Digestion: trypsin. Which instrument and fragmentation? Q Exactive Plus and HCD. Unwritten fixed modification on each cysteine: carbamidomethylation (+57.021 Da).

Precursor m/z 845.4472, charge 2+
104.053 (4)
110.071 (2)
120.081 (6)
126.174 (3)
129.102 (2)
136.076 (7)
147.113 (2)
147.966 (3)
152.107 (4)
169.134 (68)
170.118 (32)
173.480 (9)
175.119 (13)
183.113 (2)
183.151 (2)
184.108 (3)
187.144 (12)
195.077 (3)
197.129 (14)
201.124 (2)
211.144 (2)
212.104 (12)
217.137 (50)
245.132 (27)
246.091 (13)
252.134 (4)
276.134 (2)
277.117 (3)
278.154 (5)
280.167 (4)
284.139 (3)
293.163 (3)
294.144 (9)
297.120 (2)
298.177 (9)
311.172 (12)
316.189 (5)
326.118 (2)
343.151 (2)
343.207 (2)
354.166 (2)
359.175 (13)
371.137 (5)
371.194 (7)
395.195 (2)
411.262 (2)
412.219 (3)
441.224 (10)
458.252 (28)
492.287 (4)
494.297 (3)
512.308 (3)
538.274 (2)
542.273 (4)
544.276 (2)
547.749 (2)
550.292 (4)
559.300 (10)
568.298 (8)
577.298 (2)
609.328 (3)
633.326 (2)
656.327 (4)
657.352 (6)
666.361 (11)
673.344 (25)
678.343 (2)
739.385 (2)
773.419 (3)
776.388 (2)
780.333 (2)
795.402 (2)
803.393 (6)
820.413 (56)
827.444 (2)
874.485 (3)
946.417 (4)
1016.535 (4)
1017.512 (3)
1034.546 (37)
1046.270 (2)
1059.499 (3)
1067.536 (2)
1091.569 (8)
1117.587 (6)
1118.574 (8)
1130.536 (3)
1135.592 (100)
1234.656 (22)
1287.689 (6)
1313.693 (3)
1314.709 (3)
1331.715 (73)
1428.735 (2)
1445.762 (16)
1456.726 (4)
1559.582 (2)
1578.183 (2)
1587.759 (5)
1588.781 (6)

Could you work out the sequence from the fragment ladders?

Precursor neutral mass is 1688.880 Da (m/z 845.4472, charge state 2+).

y series, C-terminal end first, starting from the mass of water plus a proton (19.018):
y1 175.119: +156.101 = R
y3 458.252: +283.133 = a gap that fits P + W (order open)
y4 559.300: +101.048 = T
y5 673.344: +114.044 = N
y6 820.413: +147.069 = F
y ion 1034.546: +214.133 = a gap that fits L/I + T (order open)
y ion 1135.592: +101.046 = T
y ion 1234.656: +99.064 = V
y ion 1331.715: +97.059 = P
y ion 1445.762: +114.047 = N
Interval from the last y ion to the full peptide (MH+): 244.13 = a gap that fits F + P, or L/I + M (order open)

The b series is read from the N-terminus and starts from a proton (1.007):
b2 245.132: +244.125 = a gap that fits F + P, or L/I + M (order open)
b3 359.175: +114.043 = N

Together the steps give {244.125}NPVT{214.133}FNT{283.133}R, with each open stretch written as its mass.

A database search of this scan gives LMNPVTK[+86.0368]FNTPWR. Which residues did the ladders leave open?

LM accounts for the 244.125 gap (calc. 244.125).
K[+86.0368] accounts for the 214.133 gap (calc. 214.132).
PW accounts for the 283.133 gap (calc. 283.132).
Total: 1688.871 Da calculated, 1688.880 Da from the precursor.

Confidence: 0.90
Peak assignments: 104.053 = immonium M, 120.081 = immonium F, 169.134 = internal PV-CO, 175.119 = y1, 183.113 = internal VT-H2O, 184.108 = internal NP-CO, 197.129 = internal PV, 201.124 = internal VT, 212.104 = internal NP, 217.137 = a2, 245.132 = b2, 246.091 = internal MN, 280.167 = internal PVT-H2O, 284.139 = internal PW, 298.177 = internal PVT, 311.172 = internal NPV, 316.189 = internal TK[+86.0368], 359.175 = b3, 412.219 = internal NPVT, 441.224 = y3-NH3, 458.252 = y3, 512.308 = internal PVTK[+86.0368], 538.274 = b5-NH3, 542.273 = y4-NH3, 559.300 = y4, 568.298 = y8^2, 577.298 = internal TK[+86.0368]FN, 657.352 = y10-H2O^2, 666.361 = y10^2, 673.344 = y5, 773.419 = internal PVTK[+86.0368]FN, 803.393 = y6-NH3, 820.413 = y6, 1016.535 = y7-H2O, 1017.512 = y7-NH3, 1034.546 = y7, 1117.587 = y8-H2O, 1118.574 = y8-NH3, 1135.592 = y8, 1234.656 = y9, 1313.693 = y10-H2O, 1331.715 = y10, 1428.735 = y11-NH3, 1445.762 = y11